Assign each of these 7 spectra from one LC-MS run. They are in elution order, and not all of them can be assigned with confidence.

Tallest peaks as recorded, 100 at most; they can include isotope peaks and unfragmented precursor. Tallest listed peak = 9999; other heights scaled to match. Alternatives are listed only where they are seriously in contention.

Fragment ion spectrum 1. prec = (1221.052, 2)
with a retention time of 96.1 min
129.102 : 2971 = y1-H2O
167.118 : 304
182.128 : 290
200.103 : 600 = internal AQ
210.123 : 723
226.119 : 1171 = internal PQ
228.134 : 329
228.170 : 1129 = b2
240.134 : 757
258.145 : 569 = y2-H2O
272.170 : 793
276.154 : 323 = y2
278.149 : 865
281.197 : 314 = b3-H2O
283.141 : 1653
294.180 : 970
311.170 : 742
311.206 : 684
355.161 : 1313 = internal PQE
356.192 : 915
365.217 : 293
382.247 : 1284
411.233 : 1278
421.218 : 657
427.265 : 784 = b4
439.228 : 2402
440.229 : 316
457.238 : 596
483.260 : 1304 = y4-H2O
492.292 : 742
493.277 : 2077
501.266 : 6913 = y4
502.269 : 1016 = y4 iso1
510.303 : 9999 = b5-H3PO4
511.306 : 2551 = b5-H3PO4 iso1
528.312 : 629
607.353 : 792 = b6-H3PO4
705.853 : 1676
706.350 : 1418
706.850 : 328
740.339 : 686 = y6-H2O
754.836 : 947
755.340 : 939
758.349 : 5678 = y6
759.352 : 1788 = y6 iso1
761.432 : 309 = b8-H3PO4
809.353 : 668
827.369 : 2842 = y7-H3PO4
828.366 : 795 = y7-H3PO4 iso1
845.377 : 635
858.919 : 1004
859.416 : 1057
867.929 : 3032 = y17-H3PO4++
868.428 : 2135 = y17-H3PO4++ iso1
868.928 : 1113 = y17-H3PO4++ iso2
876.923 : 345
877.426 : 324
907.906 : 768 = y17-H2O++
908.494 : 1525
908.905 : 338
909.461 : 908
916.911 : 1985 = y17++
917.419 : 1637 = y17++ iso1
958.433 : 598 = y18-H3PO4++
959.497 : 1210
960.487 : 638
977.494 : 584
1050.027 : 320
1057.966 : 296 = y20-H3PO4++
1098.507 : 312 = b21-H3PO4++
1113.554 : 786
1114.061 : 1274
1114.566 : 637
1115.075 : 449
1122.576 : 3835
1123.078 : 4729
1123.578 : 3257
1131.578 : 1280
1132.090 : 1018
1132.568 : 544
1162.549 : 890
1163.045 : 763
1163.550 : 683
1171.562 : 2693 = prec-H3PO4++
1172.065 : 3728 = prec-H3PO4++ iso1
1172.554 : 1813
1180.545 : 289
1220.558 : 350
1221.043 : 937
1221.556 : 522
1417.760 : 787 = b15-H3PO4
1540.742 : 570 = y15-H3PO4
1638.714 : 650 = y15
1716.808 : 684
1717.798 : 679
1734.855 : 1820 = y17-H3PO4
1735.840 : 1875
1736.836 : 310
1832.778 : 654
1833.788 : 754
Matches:
1. VKAQT[+79.9663]PPGPSLSGSKS[+79.9663]PC[+57.0215]PQEK via the M+1 peak, probable, 90%
2. VKAQT[+79.9663]PPGPSLSGS[+79.9663]KSPC[+57.0215]PQEK via the M+1 peak, outside chance, 5%
The doubt is over which residue is modified.
Taxon: Homo sapiens | Residues the ladder does not order: V1-K2, A3-Q4, G8-S16, P17-C18, P19-Q20, E21-K22

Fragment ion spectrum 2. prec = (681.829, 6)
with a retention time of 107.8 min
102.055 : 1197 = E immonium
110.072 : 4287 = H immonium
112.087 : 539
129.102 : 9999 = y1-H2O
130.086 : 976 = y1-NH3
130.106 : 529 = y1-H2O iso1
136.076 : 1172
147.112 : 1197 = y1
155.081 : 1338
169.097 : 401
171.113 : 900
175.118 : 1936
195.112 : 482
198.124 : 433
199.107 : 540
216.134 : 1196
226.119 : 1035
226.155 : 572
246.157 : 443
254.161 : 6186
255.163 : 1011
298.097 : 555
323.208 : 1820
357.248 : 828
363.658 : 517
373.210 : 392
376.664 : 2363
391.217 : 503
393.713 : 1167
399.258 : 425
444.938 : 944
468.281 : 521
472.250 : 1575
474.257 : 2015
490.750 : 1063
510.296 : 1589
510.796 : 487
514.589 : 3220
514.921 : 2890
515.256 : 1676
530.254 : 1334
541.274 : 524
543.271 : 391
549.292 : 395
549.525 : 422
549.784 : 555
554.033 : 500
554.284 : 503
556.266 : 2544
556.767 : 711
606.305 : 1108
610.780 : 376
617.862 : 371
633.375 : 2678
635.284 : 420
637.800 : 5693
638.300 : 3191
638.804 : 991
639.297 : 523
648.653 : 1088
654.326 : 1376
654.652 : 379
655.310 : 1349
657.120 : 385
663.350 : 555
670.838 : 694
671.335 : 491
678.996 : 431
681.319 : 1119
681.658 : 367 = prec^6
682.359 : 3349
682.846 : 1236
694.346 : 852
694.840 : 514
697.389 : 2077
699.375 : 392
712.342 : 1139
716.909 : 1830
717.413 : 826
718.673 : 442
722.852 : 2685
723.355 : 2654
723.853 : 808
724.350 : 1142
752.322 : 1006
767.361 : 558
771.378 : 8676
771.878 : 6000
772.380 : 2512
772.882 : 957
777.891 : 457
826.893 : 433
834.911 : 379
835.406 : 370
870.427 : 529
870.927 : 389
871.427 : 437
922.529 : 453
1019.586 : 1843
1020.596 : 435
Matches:
1. MQTEEVC[+57.0215]DASAIVAKHSQPSPEPHSPTEPPAWGSSIVK via the M+1 peak, outside chance, 20%
2. AFSTC[+57.0215]SSHLC[+57.0215]VVGLFFGSAIVTYM[+15.9949]APKSRHPEEQQK, outside chance, 5%
More than one sequence is compatible with the scan.

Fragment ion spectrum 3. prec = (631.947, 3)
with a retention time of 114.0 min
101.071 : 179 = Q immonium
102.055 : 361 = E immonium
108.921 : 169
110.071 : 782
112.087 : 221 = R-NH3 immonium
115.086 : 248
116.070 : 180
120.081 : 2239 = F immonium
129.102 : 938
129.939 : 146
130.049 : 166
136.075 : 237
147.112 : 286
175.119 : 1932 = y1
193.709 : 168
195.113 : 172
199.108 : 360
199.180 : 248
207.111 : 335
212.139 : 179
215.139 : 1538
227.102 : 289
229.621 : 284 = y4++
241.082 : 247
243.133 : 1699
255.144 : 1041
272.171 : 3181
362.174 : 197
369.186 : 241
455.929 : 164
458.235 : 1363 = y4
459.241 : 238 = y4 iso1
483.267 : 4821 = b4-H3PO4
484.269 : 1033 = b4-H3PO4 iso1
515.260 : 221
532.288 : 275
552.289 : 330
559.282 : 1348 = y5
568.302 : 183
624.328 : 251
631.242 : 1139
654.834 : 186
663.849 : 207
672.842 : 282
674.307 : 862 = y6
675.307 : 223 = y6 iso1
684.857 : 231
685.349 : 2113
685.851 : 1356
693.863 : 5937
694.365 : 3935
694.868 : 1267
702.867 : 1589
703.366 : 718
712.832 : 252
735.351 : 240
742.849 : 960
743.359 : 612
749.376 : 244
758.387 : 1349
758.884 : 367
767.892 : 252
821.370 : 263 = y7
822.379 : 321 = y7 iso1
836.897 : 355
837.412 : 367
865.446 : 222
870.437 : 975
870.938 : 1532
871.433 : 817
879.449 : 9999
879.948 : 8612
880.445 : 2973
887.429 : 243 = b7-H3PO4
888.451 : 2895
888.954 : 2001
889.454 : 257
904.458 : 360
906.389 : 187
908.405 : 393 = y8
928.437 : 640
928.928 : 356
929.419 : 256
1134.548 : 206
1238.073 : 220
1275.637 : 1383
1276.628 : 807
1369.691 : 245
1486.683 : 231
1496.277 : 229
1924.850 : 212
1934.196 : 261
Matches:
1. RKS[+79.9663]EQEFSFDTPADR via the M+1 peak, favoured, 65%
2. RKSEQEFS[+79.9663]FDTPADR via the M+1 peak, outside chance, 25%
The doubt is over which residue is modified.
Taxon: Homo sapiens

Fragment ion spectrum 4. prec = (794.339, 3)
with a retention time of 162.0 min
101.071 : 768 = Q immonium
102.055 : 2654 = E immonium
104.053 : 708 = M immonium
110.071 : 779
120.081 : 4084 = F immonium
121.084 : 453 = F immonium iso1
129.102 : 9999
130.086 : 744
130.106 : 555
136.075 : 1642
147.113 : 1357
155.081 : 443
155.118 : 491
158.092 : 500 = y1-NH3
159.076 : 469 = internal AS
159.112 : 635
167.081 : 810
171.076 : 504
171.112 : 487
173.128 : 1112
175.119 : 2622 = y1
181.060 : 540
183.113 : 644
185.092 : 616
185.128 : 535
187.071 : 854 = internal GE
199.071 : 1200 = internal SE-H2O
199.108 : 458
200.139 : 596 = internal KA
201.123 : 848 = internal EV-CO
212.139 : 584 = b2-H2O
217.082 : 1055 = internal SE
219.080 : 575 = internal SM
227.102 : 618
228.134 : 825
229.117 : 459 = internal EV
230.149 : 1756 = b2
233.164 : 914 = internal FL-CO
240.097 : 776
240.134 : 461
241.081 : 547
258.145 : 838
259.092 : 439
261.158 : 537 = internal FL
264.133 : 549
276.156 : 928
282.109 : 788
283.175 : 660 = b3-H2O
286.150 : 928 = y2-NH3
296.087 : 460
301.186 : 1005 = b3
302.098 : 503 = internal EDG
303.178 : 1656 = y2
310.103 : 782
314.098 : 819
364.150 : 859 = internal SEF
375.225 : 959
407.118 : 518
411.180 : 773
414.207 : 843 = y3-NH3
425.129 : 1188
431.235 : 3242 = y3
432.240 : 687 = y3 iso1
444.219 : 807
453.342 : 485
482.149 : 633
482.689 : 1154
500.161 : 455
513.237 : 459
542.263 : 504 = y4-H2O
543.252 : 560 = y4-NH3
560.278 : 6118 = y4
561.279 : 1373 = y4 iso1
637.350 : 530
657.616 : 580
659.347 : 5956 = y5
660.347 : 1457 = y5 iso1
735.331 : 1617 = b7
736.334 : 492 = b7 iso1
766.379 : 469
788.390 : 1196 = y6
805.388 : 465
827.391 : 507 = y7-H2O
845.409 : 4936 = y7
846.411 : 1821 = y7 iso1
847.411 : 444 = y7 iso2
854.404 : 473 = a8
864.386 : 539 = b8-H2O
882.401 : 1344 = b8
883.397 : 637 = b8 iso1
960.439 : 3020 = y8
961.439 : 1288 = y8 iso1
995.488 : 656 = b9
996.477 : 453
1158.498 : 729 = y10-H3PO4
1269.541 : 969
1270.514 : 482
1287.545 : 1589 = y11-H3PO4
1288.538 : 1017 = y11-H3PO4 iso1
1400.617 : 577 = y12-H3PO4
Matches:
1. TKASMSEFLES[+79.9663]EDGEVEQQR via the M+1 peak, secure, 99%
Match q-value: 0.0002 | Taxon: Homo sapiens | Residues the ladder does not order: T1-K2, S4-E7, E10-E12

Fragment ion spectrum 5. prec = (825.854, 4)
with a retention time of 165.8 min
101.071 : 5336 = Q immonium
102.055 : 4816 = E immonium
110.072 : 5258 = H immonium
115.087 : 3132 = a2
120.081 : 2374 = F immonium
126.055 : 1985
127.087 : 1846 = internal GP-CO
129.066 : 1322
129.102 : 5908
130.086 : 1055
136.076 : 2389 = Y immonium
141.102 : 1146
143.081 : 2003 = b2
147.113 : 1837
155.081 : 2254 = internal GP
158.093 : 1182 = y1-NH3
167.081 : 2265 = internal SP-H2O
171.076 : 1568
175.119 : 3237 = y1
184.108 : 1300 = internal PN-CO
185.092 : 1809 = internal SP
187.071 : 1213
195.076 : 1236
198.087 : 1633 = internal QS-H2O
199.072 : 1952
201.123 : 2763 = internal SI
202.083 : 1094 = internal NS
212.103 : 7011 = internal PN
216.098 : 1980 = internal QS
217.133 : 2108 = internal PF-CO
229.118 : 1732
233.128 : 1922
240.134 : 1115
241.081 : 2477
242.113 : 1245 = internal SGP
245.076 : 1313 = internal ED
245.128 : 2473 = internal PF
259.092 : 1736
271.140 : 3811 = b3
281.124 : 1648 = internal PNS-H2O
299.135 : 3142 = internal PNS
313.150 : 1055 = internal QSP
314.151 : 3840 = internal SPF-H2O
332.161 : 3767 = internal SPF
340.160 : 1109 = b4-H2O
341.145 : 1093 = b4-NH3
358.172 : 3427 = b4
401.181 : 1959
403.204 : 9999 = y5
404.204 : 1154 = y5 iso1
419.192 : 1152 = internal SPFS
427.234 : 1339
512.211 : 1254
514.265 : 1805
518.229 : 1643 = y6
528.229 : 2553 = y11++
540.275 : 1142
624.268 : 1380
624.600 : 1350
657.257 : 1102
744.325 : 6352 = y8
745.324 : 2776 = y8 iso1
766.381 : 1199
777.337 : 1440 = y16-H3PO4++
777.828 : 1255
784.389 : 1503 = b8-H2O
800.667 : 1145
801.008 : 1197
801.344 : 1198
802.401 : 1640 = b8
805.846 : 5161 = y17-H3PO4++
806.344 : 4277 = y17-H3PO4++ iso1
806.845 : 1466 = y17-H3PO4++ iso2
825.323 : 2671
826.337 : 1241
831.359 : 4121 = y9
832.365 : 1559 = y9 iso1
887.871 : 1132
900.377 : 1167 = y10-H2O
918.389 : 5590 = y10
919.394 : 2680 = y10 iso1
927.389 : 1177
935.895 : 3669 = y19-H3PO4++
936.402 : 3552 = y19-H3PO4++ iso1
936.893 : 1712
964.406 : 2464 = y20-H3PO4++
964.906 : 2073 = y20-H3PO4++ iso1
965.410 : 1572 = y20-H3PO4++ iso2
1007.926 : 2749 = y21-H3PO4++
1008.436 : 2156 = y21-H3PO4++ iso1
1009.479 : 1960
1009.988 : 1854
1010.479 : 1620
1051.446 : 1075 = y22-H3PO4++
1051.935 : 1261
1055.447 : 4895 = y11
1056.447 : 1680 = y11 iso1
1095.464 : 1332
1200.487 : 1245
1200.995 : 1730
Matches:
1. AAQSPFSIPNSSSGPYGS[+79.9663]QDSVHSSPEDGGGGR via the M+1 peak, probable, 90%
2. AAQSPFSIPNSSSGPYGSQDS[+79.9663]VHSSPEDGGGGR via the M+1 peak, outside chance, 10%
The doubt is over which residue is modified.
Taxon: Homo sapiens | Residues the ladder does not order: P5-I8, P9-V22, P26-E27

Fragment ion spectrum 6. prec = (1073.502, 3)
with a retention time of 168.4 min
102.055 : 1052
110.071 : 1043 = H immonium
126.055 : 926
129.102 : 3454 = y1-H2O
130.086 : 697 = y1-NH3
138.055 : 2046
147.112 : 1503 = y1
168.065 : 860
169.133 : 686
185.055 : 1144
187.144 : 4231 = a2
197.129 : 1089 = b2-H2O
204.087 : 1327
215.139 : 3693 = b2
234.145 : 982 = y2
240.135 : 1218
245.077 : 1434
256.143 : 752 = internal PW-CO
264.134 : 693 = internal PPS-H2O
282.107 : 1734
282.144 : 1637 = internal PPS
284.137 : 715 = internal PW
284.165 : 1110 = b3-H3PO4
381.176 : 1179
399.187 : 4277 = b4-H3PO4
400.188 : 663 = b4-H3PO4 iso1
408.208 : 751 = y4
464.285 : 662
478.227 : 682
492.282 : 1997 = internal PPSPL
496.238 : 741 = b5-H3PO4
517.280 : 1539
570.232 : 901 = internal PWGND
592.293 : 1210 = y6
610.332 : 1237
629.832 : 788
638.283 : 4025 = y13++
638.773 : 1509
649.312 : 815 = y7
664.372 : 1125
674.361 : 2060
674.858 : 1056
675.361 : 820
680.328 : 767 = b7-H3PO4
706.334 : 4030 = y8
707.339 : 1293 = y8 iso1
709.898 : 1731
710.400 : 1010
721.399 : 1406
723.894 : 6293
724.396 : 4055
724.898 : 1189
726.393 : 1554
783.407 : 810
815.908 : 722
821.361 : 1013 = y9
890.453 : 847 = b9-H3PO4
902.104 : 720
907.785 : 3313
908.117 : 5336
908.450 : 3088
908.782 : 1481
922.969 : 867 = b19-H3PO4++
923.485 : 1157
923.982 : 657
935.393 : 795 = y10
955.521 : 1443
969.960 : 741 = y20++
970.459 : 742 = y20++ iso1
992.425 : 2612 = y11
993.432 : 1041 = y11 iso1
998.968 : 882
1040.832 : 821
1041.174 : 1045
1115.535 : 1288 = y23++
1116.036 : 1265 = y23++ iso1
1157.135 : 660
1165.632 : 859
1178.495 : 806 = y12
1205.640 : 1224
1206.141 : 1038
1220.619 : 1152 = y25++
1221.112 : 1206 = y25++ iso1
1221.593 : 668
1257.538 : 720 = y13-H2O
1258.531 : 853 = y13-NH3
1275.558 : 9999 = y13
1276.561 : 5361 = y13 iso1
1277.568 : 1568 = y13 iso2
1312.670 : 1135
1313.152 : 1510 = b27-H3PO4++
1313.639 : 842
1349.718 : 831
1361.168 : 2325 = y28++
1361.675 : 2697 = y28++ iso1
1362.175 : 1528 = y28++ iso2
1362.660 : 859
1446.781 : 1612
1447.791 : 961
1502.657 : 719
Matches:
1. TLS[+79.9663]DPPSPLPHGPPNKGAVPWGNDGGPSSSSK via the M+1 peak, probable, 90%
2. TLSDPPS[+79.9663]PLPHGPPNKGAVPWGNDGGPSSSSK via the M+1 peak, outside chance, 5%
The doubt is over which residue is modified.
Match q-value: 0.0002 | Taxon: Homo sapiens | Residues the ladder does not order: T1-L2, S3-D4, P5-S7, P8-L9, P10-G12, P13-V19, P27-S28

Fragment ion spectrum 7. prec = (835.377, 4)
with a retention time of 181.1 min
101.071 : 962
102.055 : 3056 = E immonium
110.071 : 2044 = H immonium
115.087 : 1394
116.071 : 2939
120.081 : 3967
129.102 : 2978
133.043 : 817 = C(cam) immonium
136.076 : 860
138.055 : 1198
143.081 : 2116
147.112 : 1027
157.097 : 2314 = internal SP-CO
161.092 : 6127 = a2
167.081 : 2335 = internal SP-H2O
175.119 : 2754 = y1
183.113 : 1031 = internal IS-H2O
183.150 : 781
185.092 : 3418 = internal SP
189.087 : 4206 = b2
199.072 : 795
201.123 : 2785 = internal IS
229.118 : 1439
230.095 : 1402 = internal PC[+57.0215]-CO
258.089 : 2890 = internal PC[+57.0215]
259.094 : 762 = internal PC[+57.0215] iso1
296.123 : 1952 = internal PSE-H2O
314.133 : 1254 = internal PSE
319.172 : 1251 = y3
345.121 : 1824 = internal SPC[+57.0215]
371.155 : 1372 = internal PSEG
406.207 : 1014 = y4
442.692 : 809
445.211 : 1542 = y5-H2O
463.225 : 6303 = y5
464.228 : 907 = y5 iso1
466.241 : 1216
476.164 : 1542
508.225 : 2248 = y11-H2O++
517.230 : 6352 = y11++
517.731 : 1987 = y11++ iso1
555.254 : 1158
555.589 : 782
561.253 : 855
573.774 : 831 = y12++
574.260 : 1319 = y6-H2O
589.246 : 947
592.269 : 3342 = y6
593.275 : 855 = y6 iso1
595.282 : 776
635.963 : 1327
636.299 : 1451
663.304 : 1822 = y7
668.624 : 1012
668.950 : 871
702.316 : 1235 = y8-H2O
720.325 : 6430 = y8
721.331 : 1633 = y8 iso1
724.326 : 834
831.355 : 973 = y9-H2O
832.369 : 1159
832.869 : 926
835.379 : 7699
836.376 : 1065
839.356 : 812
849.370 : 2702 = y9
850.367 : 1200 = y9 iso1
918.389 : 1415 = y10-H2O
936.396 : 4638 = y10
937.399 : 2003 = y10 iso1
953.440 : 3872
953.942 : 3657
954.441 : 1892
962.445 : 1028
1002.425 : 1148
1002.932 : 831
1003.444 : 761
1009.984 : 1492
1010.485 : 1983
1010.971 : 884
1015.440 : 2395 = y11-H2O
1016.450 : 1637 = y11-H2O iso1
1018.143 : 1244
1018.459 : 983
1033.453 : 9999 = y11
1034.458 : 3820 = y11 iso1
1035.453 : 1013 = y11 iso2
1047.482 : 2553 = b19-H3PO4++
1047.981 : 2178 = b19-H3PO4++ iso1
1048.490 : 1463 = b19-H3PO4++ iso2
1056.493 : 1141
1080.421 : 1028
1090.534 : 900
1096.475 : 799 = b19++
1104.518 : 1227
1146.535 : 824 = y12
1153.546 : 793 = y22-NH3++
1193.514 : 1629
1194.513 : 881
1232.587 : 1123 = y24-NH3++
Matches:
1. TSPC[+57.0215]S[+79.9663]MISAHSPRPLSC[+57.0215]LELPSEGAEGSGSR via the M+1 peak, outside chance, 30%
2. TSPC[+57.0215]SMISAHS[+79.9663]PRPLSC[+57.0215]LELPSEGAEGSGSR via the M+1 peak, outside chance, 30%
3. TSPC[+57.0215]SMIS[+79.9663]AHSPRPLSC[+57.0215]LELPSEGAEGSGSR via the M+1 peak, outside chance, 15%
4. TS[+79.9663]PC[+57.0215]SMISAHSPRPLSC[+57.0215]LELPSEGAEGSGSR via the M+1 peak, outside chance, 10%
The doubt is over which residue is modified.
Taxon: Homo sapiens

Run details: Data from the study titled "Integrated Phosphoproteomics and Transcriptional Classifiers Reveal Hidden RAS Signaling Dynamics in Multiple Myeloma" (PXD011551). organism=Homo sapiens. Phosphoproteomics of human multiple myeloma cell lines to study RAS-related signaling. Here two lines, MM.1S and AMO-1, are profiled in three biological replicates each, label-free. Sample conditions: health: multiple myeloma; strain: AMO-1; extract: phosphopeptide enrichment (Fe3+-IMAC). The peptides result from digestion with trypsin. The peptide ions were fragmented by HCD; the mass spectrometer was Q Exactive Plus.